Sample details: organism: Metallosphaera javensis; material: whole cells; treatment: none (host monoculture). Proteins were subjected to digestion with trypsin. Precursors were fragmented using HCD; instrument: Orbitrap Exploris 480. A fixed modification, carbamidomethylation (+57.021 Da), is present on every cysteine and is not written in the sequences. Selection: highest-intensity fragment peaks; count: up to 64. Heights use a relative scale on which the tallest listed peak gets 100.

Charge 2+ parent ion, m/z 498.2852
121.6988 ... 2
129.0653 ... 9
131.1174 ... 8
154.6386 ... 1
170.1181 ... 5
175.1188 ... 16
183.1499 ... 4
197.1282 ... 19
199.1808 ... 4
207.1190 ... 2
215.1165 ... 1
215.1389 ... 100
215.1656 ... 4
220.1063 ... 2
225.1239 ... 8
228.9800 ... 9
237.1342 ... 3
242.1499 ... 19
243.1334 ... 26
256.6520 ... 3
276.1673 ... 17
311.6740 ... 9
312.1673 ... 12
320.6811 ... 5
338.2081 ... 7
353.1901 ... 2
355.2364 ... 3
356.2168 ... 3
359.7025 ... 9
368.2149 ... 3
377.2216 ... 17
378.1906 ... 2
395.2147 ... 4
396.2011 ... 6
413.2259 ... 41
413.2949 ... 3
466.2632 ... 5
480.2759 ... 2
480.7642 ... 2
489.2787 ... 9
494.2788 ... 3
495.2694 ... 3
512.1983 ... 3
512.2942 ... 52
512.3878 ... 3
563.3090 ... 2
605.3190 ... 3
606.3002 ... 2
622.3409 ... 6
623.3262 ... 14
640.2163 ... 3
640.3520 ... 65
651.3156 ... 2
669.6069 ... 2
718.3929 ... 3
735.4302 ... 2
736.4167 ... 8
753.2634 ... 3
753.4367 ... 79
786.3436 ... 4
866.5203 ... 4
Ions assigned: 175.1188 -> y_1, 276.1673 -> y_2, 413.2259 -> y_3, 512.2942 -> y_4, 256.6520 -> y_4^2+, 640.3520 -> y_5, 320.6811 -> y_5^2+, 753.4367 -> y_6, 377.2216 -> y_6^2+, 866.5203 -> y_7, 243.1334 -> b_2, 356.2168 -> b_3, 395.2147 -> y_3-18, 396.2011 -> y_3-17, 494.2788 -> y_4-18, 495.2694 -> y_4-17, 622.3409 -> y_5-18, 623.3262 -> y_5-17, 311.6740 -> y_5-18^2+, 312.1673 -> y_5-17^2+, 735.4302 -> y_6-18, 736.4167 -> y_6-17, 368.2149 -> y_6-18^2+, 225.1239 -> b_2-18, 338.2081 -> b_3-18, 466.2632 -> b_4-18, 215.1389 -> a_2, 489.2787 -> p-18^2+, 237.1342 -> VH internal, 242.1499 -> LQ internal, 355.2364 -> ILQ internal
Peptide: EILQVHTR
Conf.: 99%
Runners-up: none found
PTMs: none | Elemental formula: C43H74N14O13 | Theoretical neutral mass: 994.5560 Da | Mass error: -0.1 ppm | Share of listed intensity explained: 83% | Bond coverage: 7 of 7 | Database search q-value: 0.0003 | Order not shown by the fragments: none